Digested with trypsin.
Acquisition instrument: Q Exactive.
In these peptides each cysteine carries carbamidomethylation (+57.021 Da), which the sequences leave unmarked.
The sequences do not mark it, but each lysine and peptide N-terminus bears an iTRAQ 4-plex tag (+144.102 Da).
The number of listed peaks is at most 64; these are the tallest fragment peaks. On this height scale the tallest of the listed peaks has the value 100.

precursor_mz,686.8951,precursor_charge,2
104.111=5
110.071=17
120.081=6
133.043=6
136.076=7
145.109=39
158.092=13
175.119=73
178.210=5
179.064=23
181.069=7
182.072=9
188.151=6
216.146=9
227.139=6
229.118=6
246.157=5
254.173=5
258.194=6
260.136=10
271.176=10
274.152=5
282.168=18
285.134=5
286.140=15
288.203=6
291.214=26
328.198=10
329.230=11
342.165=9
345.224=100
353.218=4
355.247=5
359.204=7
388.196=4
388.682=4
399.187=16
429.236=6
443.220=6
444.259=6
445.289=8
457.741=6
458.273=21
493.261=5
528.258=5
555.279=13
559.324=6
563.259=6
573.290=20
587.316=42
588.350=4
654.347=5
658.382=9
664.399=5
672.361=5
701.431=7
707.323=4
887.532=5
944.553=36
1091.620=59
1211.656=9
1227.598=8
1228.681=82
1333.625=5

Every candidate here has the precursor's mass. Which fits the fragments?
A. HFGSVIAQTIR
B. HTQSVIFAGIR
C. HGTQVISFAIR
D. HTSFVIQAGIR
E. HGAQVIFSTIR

Answer: A
Matched b and y ion counts: 11 for A, 5 for B, 4 for C, 5 for D and 4 for E.

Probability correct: 0.99
Annotated peaks: 110.071 imm. H, 120.081 imm. F, 145.109 intact tag, 158.092 y_1-NH3, 175.119 y_1, 254.173 a_1, 271.176 y_2-NH3, 282.168 b_1, 288.203 y_2, 429.236 b_2, 555.279 b_4-H2O, 573.290 b_4, 588.350 y_5, 654.347 b_5-H2O, 672.361 b_5, 701.431 y_6, 887.532 y_8, 944.553 y_9, 1091.620 y_10